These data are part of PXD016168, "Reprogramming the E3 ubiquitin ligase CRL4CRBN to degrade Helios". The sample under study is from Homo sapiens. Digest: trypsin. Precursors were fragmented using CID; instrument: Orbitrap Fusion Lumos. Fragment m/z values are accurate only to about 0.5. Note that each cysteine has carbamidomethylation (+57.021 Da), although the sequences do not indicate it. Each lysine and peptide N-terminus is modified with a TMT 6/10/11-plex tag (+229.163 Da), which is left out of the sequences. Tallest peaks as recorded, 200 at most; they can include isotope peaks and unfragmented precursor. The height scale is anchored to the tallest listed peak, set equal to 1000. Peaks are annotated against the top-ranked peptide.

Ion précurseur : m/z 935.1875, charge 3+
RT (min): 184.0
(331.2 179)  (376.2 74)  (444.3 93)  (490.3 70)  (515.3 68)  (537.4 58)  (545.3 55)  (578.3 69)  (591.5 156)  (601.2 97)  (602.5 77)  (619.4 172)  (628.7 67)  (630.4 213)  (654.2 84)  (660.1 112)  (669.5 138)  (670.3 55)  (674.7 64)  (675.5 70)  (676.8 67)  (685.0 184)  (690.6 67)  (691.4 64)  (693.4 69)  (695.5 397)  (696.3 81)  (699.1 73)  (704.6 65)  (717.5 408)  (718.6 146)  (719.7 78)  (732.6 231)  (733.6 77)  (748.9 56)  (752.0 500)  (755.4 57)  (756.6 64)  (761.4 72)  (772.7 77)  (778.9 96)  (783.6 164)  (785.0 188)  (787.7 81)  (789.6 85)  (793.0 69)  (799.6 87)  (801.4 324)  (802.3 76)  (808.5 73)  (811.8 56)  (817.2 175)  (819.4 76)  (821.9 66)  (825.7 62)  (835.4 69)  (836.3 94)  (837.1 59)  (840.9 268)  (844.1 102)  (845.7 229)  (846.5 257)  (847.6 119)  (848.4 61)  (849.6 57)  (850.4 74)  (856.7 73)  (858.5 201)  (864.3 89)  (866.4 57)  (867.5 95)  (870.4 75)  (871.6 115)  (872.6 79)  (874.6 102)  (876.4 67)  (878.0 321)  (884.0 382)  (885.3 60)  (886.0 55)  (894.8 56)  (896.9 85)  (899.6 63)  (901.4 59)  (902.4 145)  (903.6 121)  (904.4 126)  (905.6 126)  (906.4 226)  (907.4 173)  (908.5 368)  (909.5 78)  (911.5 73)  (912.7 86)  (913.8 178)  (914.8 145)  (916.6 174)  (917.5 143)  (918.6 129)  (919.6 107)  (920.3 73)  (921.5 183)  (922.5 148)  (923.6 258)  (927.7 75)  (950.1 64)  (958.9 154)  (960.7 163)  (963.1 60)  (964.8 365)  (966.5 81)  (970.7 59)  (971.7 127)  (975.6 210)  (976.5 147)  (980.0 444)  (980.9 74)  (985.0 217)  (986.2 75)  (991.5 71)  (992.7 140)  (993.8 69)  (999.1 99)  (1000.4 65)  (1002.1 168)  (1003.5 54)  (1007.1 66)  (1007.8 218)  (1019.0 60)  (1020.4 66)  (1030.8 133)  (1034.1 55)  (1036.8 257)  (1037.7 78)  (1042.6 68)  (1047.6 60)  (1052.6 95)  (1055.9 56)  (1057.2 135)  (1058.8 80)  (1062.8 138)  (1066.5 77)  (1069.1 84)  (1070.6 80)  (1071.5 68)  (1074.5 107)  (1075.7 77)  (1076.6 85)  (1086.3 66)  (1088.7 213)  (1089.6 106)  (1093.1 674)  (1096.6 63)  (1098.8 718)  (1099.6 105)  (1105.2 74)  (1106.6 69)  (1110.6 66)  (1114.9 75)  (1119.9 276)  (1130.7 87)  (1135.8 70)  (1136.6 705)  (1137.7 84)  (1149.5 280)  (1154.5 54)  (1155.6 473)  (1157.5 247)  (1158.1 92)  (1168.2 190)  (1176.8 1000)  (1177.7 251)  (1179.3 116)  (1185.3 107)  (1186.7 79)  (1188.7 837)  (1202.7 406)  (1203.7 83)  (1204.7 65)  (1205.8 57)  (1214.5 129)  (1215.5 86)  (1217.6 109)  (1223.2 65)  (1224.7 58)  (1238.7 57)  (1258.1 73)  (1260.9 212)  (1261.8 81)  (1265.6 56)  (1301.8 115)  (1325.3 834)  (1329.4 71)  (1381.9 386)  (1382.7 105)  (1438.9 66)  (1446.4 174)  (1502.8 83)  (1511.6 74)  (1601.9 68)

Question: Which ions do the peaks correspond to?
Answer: 376.2: y1; 490.3: y2; 619.4: y3; 845.7: y5; 960.7: y6; 1088.7: y7; 1202.7: y8; 1155.6: b5; 660.1: b6²⁺; 695.5: b7²⁺; 1502.8: b8; 752.0: b8²⁺; 1601.9: b9; 801.4: b9²⁺; 858.5: b10²⁺; 980.0: b12²⁺; 1036.8: b13²⁺; 1093.1: b14²⁺; 1070.6: y7-H2O; 732.6: y4 or b2-H2O; 1301.8: y9 or b6-NH3; 1071.5: y7-H2O iso1; 1089.6: y7 iso1; 1203.7: y8 iso1

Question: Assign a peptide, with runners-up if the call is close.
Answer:
1. KYFEEYALVNQDILENK (confidence 99%)

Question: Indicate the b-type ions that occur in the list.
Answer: b5, b6, b7, b8, b9, b10, b12, b13 and b14.

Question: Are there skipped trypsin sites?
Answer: Yes; the enzyme missed 1, after K1.